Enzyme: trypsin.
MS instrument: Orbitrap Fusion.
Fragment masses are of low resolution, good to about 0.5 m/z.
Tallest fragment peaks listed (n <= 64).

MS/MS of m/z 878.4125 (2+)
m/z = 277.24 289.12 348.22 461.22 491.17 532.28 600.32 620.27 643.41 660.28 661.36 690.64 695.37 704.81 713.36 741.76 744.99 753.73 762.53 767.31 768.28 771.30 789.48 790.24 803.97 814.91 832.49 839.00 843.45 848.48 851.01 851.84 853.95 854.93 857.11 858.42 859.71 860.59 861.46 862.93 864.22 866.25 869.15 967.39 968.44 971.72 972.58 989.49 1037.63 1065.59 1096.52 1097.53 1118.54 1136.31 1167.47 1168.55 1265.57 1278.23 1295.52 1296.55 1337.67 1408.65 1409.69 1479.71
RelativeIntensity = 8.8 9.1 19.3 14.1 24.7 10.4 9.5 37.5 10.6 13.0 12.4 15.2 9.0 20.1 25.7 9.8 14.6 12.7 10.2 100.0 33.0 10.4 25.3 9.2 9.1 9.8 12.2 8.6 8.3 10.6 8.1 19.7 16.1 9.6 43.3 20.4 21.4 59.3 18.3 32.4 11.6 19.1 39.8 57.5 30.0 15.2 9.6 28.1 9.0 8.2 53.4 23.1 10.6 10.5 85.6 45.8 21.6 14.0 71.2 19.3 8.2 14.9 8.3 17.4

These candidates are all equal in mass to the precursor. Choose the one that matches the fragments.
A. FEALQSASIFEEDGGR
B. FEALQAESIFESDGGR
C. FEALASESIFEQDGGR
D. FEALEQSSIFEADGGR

Candidate B, FEALQAESIFESDGGR. The number of matched b and y ions is 9 for A, 19 for B, 10 for C and 9 for D.

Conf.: secure
Interpreted peaks:
b2: 277.24
y3: 289.12
b3: 348.22
b4: 461.22
y5: 491.17
y6: 620.27
b6: 660.28
y13^2+: 704.81
y7: 767.31
y7 13C: 768.28
b7-18: 771.30
b7: 789.48
b8-18: 858.42
prec-18^2+: 869.15
y9: 967.39
y9 13C: 968.44
b9: 989.49
y10: 1096.52
y10 13C: 1097.53
b10-18: 1118.54
y11: 1167.47
y11 13C: 1168.55
b11: 1265.57
y12: 1295.52
y12 13C: 1296.55
y13: 1408.65
y13 13C: 1409.69
y14: 1479.71